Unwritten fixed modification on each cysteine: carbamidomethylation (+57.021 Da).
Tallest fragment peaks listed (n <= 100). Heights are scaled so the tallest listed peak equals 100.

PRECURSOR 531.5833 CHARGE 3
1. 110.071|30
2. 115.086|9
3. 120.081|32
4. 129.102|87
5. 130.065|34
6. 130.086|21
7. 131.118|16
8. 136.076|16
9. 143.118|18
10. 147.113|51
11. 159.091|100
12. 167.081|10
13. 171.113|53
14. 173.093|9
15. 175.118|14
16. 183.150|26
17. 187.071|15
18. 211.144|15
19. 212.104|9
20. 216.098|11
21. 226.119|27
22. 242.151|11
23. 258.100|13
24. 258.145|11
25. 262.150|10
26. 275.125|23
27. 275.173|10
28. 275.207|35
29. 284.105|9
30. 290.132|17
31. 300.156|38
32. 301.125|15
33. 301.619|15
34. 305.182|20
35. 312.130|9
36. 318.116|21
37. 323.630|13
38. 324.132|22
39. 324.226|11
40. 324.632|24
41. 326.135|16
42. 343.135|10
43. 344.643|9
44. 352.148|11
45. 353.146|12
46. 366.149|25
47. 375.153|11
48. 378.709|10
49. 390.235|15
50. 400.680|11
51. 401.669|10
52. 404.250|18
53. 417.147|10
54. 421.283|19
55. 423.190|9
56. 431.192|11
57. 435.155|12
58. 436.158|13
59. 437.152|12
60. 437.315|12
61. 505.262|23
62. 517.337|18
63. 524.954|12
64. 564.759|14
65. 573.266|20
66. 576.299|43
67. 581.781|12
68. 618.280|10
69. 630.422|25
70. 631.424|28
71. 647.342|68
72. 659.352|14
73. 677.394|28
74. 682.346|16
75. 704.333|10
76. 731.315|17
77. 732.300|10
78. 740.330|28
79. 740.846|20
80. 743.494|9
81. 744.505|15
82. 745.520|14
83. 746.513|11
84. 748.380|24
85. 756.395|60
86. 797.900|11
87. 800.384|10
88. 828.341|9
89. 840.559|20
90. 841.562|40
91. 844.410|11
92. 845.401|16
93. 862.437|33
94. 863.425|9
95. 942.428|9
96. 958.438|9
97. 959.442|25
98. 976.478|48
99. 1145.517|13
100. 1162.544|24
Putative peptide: no peptide assigned
Measured neutral mass: 1591.728 Da

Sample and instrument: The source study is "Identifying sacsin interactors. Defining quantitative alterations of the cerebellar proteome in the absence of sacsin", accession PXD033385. The study covers Homo sapiens and Mus musculus. Conditions of this sample: strain: C57BL/6; material: cerebellum; genotype: wild type; extract: whole tissue lysate (8 M urea); method: Orbitrap Exploris 480. Protease for the digest: trypsin. Spectra were acquired by HCD fragmentation.